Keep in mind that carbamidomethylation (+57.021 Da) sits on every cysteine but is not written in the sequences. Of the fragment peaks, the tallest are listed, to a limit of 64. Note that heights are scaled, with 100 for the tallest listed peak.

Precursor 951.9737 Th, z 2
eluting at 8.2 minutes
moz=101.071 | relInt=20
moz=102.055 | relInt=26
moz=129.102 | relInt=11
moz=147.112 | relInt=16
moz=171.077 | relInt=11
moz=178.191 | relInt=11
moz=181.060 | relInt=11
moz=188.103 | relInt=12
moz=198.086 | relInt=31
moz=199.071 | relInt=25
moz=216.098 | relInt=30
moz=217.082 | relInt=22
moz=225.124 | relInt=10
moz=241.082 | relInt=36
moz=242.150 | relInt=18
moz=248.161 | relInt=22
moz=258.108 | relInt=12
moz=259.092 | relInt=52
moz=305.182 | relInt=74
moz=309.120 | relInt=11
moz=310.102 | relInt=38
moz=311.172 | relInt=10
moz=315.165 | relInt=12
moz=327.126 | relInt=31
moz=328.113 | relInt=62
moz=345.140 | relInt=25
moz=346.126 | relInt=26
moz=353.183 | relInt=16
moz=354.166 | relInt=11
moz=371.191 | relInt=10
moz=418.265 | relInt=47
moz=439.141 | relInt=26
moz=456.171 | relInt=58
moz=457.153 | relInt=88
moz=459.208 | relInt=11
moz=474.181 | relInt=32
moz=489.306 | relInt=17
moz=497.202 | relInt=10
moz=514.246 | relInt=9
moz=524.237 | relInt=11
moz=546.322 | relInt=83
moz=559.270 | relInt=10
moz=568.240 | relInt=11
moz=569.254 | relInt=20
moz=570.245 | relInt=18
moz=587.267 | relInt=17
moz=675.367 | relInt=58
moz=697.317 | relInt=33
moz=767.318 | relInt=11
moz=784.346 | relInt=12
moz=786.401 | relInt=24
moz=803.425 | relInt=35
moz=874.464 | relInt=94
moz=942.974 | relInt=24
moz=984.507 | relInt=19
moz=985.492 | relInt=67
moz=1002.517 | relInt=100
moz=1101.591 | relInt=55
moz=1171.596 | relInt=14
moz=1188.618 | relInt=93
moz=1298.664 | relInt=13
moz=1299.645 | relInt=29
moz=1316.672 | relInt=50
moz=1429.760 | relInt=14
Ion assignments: [(147.112, "y(1) +K"), (248.161, "y(2) +T"), (305.182, "y(3) +G"), (418.265, "y(4) +L"), (489.306, "y(5) +A"), (546.322, "y(6) +G"), (675.367, "y(7) +E"), (803.425, "y(8) +Q"), (874.464, "y(9) +A"), (1002.517, "y(10) +Q"), (1101.591, "y(11) +V"), (1188.618, "y(12) +S"), (1316.672, "y(13) +Q"), (1429.760, "y(14) +L"), (216.098, "b(2) +QS"), (345.140, "b(3) +E"), (474.181, "b(4) +E"), (587.267, "b(5) +L"), (129.102, "y(1)-H2O"), (786.401, "y(8)-NH3"), (984.507, "y(10)-H2O"), (985.492, "y(10)-NH3"), (1171.596, "y(12)-NH3"), (1298.664, "y(13)-H2O"), (1299.645, "y(13)-NH3"), (198.086, "b(2)-H2O"), (199.071, "b(2)-NH3"), (327.126, "b(3)-H2O"), (328.113, "b(3)-NH3"), (456.171, "b(4)-H2O"), (457.153, "b(4)-NH3"), (569.254, "b(5)-H2O"), (570.245, "b(5)-NH3"), (697.317, "b(6)-H2O"), (784.346, "b(7)-H2O"), (101.071, "a(1)"), (188.103, "a(2)"), (559.270, "a(5)"), (942.974, "precursor-H2O 2+"), (217.082, "internal SE"), (241.082, "internal EE-H2O"), (242.150, "internal LQ"), (258.108, "internal QE"), (259.092, "internal EE"), (315.165, "internal QSV"), (346.126, "internal SEE"), (353.183, "internal ELQ-H2O"), (371.191, "internal ELQ"), (459.208, "internal SEEL"), (102.055, "immonium E")]
Best match: QSEELQSVQAQEGALGTK
Certainty: 99%
Other possibilities: none
Modified residues: none
Formula: C78H131N23O32
Backbone bonds with an ion: 16 of 17
Residues the ladder does not order: Q1-S2

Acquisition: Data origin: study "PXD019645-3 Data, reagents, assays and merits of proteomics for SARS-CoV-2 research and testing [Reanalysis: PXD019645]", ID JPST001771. Recorded for this sample: material: cells. Protein digestion was performed with trypsin. Mass spectrometer: Orbitrap Fusion Lumos.